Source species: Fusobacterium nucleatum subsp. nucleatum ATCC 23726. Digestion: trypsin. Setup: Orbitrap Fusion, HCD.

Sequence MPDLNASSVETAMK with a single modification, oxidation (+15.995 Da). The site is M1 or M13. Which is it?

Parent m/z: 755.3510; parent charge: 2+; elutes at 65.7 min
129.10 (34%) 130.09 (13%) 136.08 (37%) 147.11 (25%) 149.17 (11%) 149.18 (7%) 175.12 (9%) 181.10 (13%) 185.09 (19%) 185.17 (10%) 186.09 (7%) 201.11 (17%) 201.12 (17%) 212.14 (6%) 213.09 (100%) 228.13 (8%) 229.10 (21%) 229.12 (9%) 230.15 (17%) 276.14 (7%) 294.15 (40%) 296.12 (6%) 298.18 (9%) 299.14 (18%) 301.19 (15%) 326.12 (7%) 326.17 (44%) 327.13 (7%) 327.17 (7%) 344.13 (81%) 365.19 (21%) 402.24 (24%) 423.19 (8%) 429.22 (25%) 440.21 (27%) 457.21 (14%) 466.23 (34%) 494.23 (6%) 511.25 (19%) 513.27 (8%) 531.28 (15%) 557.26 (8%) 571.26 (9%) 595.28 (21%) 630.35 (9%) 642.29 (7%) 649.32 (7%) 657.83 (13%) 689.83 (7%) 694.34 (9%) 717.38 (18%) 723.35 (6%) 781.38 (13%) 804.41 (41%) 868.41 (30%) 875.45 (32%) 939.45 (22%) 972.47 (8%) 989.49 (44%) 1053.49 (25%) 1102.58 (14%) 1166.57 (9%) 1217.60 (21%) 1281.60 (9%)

The site of modification is M13; the peptide is MPDLNASSVETAM[Oxidation]K. Judged by y2 at 294.15, b3 at 344.13 and y4 at 466.23, the fit is to M13 and not to M1.

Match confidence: confident
Marked peaks: 147.11 -> y1, 294.15 -> y2, 365.19 -> y3, 466.23 -> y4, 595.28 -> y5, 694.34 -> y6, 781.38 -> y7, 868.41 -> y8, 939.45 -> y9, 1053.49 -> y10, 1166.57 -> y11, 1281.60 -> y12, 689.83 -> y13^2, 229.10 -> b2, 344.13 -> b3, 457.21 -> b4, 571.26 -> b5, 642.29 -> b6, 129.10 -> y1-18, 130.09 -> y1-17, 230.15 -> y2-64, 276.14 -> y2-18, 301.19 -> y3-64, 402.24 -> y4-64, 531.28 -> y5-64, 630.35 -> y6-64, 717.38 -> y7-64, 804.41 -> y8-64, 875.45 -> y9-64, 989.49 -> y10-64, 1102.58 -> y11-64, 1217.60 -> y12-64, 657.83 -> y13-64^2, 326.12 -> b3-18, 201.11 -> a2, 429.22 -> a4, 723.35 -> prec-64^2, 326.17 -> internal PDL, 440.21 -> internal PDLN, 511.25 -> internal PDLNA